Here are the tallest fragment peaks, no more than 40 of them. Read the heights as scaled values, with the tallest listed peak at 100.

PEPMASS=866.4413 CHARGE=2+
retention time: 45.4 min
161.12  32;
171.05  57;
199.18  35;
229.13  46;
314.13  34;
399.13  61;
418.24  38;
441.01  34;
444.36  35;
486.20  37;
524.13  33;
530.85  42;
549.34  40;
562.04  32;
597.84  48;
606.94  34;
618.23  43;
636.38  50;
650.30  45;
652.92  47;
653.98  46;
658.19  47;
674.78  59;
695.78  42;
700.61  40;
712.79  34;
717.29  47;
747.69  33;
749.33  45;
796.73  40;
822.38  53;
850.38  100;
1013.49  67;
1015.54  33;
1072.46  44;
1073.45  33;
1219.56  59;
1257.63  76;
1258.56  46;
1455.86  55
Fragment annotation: {"171.05": "b2", "399.13": "b4", "562.04": "b5"}
Assignment: LGEVYQGERQTQAPR
Confidence in the match: 99%
Modifications: none
Calculated monoisotopic mass: 1730.8700 Da
Precursor error: -1.1 ppm
Intensity explained: 8%
Precursor neutral mass: 1730.868 Da
Cleavage: one end was not made by the enzyme

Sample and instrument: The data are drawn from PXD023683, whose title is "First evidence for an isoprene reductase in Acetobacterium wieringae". Recorded for this sample: organism: enrichment culture (Acetobacterium wieringae and Comamonas sp.); material: cells; medium: H2/bicarbonate minimal medium; treatment: isoprene; time: 10 days. The proteins had been digested by trypsin. These are HCD spectra acquired on Orbitrap Fusion Lumos. Fragment m/z values are accurate only to about 0.5.